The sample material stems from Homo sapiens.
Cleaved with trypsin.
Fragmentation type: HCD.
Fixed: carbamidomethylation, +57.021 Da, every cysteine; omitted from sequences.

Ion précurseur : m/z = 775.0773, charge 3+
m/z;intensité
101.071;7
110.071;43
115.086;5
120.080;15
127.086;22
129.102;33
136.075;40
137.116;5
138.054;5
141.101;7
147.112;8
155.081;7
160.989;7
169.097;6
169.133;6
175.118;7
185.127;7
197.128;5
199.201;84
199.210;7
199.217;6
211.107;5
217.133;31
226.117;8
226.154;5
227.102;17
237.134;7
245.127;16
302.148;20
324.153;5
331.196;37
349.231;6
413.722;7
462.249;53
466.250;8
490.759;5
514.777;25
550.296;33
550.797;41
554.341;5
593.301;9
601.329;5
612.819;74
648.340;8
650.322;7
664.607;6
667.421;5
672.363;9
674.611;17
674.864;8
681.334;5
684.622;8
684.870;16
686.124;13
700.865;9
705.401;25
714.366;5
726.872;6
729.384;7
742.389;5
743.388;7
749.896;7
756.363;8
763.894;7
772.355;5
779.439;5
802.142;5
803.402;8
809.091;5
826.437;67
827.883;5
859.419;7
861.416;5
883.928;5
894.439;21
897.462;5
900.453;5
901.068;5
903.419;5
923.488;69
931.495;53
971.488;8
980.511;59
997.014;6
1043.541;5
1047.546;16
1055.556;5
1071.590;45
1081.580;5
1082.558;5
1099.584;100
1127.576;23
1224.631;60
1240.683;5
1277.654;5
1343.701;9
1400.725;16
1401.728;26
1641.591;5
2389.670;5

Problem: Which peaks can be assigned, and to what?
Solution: 147.112 is y1 +K, 331.196 is y3 +PS, 601.329 is y6 +AAQ, 672.363 is y7 +A, 729.384 is y8 +G, 826.437 is y9 +P, 413.722 is y9++, 923.488 is y10 +P, 462.249 is y10++, 980.511 is y11 +G, 490.759 is y11++, 1127.576 is y12 +F, 1224.631 is y13 +P, 612.819 is y13++, 648.340 is y14++ +A, 971.488 is y20++, 226.154 is b2 +KP, 705.401 is b6, 931.495 is b8 +PE, 466.250 is b8++, 514.777 is b9++ +P, 1099.584 is b10 +A, 550.296 is b10++, 1343.701 is b12 +PF, 1400.725 is b13 +G, 700.865 is b13++, 897.462 is b18++, 997.014 is b20++ +AQ, 129.102 is y1-H2O, 1277.654 is y14-H2O, 1081.580 is b10-H2O, 1082.558 is b10-NH3, 1071.590 is a10, 127.086 is internal-GP-CO, 141.101 is internal-PA-CO, 155.081 is internal-GP, 169.097 is internal-PA, 217.133 is internal-PF-CO, 226.117 is internal-QP, 227.102 is internal-PE, 245.127 is internal-PF, 302.148 is internal-PFG, 324.153 is internal-PPE, 101.071 is Imm-Q, 120.080 is Imm-F, 550.797 is b10++ 13C, 1401.728 is b13 13C

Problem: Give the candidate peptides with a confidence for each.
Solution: KPRPPEPEPAPFGPPGAAAQPSK (high, 99%)

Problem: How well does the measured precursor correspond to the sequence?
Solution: The computed m/z is 775.0780; the error is therefore -0.9 ppm.

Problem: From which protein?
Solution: Ankyrin repeat domain-containing protein SOWAHA (SOWAHA, Q2M3V2), residues 82 to 104.